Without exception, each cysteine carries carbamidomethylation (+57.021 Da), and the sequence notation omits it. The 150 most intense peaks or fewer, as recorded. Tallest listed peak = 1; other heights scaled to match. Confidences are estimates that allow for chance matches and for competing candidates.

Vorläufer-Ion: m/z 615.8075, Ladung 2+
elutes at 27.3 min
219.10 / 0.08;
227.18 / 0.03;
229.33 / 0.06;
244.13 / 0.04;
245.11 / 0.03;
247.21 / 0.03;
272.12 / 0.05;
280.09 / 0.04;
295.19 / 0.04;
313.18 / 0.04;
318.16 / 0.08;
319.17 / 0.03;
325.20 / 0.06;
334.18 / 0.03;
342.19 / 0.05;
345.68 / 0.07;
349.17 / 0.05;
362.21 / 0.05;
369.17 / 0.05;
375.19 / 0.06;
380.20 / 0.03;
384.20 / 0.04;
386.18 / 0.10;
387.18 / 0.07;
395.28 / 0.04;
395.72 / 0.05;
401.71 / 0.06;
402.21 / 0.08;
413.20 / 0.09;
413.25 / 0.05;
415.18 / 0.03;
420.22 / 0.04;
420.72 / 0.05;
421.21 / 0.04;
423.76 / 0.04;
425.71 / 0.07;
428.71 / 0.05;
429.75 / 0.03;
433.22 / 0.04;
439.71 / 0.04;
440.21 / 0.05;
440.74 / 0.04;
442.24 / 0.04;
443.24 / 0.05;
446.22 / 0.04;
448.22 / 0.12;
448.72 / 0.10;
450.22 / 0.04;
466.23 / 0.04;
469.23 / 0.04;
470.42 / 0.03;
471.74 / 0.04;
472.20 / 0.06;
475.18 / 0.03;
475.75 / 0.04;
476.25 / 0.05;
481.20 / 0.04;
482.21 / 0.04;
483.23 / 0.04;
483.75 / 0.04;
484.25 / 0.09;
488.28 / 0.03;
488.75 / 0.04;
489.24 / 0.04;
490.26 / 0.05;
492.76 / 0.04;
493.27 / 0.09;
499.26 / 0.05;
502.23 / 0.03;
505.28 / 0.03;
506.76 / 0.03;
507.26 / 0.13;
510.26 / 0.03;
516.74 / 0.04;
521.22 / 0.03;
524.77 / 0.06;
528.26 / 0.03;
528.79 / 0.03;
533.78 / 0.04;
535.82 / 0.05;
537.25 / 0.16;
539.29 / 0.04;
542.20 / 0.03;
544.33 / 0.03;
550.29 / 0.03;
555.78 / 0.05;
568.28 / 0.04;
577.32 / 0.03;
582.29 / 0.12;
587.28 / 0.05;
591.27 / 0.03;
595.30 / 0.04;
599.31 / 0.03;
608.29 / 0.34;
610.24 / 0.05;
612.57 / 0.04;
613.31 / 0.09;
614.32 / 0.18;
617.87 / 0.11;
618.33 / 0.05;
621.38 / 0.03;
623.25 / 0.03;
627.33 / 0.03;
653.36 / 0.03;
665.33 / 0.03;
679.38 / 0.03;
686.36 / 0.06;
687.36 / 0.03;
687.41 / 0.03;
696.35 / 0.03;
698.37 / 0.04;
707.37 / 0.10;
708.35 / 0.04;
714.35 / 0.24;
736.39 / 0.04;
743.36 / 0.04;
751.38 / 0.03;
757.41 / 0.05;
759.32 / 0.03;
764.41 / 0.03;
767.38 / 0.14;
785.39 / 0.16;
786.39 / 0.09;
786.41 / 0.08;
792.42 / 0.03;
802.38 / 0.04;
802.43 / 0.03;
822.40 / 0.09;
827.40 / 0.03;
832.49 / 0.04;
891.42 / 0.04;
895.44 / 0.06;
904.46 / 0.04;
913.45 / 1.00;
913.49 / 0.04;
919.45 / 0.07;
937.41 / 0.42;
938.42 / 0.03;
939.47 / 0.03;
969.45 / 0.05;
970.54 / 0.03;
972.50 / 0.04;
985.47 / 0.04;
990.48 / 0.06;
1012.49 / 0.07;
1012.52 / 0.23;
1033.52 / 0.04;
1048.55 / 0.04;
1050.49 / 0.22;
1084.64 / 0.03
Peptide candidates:
- TFHIGGTAQVAE, 0.99
Modifications: none | Theoretical neutral mass: 1229.6041 Da | Mass error: -2.9 ppm | Backbone bonds with an ion: 7 of 11 | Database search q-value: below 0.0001 | Protein: DNA-directed RNA polymerase subunit beta' (rpoC, Q9AAU1) | Species: Caulobacter vibrioides | Precursor neutral mass: 1229.600 Da | Order taken from the database: T1-H3, A11-E12
Fragment ions: y2 +AE 219.10 | y3 +V 318.16 | y4 +Q 446.22 | b3 +TFH 386.18 | b4 +I 499.26 | b6 +GG 613.31 | b7 +T 714.35 | b8 +A 785.39 | b9 +Q 913.45 | b10 +V 1012.52 | b10 2+ 506.76 | y10-NH3 2+ 483.23 | b6-H2O 595.30 | b7-H2O 696.35 | b8-H2O 767.38 | b8-H2O 2+ 384.20 | b9-H2O 895.44 | b9-H2O 2+ 448.22 | a7 686.36 | y3 13C 319.17 | b9-H2O 2+ 13C 448.72 | a7 13C 687.36 | b8 13C 786.39

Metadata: The material is from Caulobacter vibrioides NA1000. Experimental condition: strain: NA1000; medium: PYE. The protein sample was treated with trypsin for digestion. MS instrument: timsTOF Pro.